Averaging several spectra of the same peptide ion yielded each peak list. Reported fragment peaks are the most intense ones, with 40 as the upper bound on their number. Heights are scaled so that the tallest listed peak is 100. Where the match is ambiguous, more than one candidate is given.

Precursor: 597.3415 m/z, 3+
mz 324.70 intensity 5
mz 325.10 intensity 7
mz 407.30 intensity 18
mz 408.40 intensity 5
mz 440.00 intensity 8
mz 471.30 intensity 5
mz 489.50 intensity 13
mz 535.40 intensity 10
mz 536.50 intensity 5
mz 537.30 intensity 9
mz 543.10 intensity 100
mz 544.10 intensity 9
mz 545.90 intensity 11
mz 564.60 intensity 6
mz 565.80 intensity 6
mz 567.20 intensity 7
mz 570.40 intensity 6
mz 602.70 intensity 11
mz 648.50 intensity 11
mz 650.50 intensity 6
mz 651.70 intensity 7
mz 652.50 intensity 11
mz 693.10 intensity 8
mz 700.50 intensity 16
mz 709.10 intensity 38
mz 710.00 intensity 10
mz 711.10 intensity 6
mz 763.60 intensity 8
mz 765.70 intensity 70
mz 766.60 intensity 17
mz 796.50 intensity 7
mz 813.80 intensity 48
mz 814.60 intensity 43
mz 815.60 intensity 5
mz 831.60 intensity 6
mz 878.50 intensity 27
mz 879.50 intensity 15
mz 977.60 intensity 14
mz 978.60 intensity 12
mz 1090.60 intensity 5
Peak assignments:
y5²⁺	324.70
y3	407.30
y3 13C	408.40
y7²⁺	440.00
b4-NH3	471.30
y8²⁺	489.50
y4	535.40
y14³⁺	543.10
y9²⁺	545.90
b5-NH3	570.40
y10²⁺	602.70
y5	648.50
b6	700.50
y12²⁺	709.10
y6	763.60
y13²⁺	765.70
b7-NH3	796.50
y14²⁺ or b14-H2O²⁺	813.80
y7	878.50
y7 13C	879.50
y8	977.60
y9	1090.60
Best hit: YPLNVLIVDDIKPYK
Confidence: very strong, 99%
Modified residues: none
Formula: C86H136N18O23
Theoretical neutral mass: 1789.0026 Da
Explained intensity: 71%
Backbone bonds with an ion: 11 of 14
Protein: Altronate oxidoreductase (uxaB, P0A6L7)
Position in protein: 264-278
Residues whose order the peaks leave open: N4-V5, P13-K15

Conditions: Material from Escherichia coli was analysed. The fragments were produced by CID. Fragment masses are of low resolution, good to about 0.5 m/z.